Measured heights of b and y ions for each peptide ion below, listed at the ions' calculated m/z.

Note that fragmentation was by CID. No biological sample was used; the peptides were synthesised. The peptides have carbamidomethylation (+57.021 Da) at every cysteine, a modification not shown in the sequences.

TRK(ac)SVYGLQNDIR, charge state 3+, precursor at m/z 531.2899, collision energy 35
175.12 7 y1
214.63 2 b3(2+)
258.16 2 b2
288.20 25 y2
307.68 6 b5(2+)
323.17 16 y5(2+)
379.71 28 y6(2+)
389.22 23 b6(2+)
403.23 18 y3
408.22 32 y7(2+)
417.73 15 b7(2+)
428.26 6 b3
474.27 96 b8(2+)
489.75 33 y8(2+)
515.29 11 b4
517.27 72 y4
538.30 3 b9(2+)
539.29 3 y9(2+)
595.32 14 b10(2+)
614.36 30 b5
645.33 100 y5
652.83 36 b11(2+)
667.86 5 y11(2+)
709.38 18 b12(2+)
758.42 13 y6
777.43 28 b6
815.44 29 y7
834.45 14 b7
947.53 14 b8
978.50 8 y8

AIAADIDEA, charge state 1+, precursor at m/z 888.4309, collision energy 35
327.20 3 b4
442.23 19 b5
447.21 1 y4
555.31 42 b6
562.24 9 y5
633.27 17 y6
670.34 32 b7
704.31 20 y7
799.38 100 b8
817.39 3 y8

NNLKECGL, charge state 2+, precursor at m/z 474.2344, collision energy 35
189.12 12 y2
229.09 47 b2
342.18 56 b3
349.15 10 y3
360.19 1 y6(2+)
380.18 2 b6(2+)
408.69 19 b7(2+)
417.21 17 y7(2+)
599.31 8 b5
606.29 100 y5
719.38 95 y6
759.35 18 b6
816.37 14 b7
833.42 3 y7